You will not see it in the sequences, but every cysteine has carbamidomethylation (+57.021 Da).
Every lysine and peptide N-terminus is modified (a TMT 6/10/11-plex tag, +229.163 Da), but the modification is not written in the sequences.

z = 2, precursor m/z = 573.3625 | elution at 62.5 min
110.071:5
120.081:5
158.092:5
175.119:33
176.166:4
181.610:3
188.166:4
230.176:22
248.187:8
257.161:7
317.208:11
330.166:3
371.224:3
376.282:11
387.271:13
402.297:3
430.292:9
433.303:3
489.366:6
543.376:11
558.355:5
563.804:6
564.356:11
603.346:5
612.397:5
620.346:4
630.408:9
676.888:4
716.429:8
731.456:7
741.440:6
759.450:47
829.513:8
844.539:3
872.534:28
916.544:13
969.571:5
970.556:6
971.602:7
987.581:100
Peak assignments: b5 (759.450), y1 (175.119), b6 (872.534), y3 (387.271), b3 (543.376), precursor-H2O++ (564.356), b1 (317.208), b4 (630.408), b2 (430.292), y6 (716.429), y7 (829.513), y2-NH3 (257.161), b7 (971.602), a5 (731.456), b5-H2O (741.440), y5 (603.346), b4-H2O (612.397), y1-NH3 (158.092), a6 (844.539), a2 (402.297), internal LSE (330.166)
Leading candidate: SILSELVR
Confidence: almost certain, 99%
PTMs: only the fixed ones
Formula: C48[13C]4H93N12[15N]O15
Cleavages seen: 7 of 7
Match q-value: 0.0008
Residues whose order the peaks leave open: none

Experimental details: Species: Escherichia coli. Sample conditions: strain: DH5-alpha; material: cell lysate digest; medium: LB broth. Proteins were cut into peptides with trypsin. How were the spectra acquired? On Orbitrap Fusion, using HCD.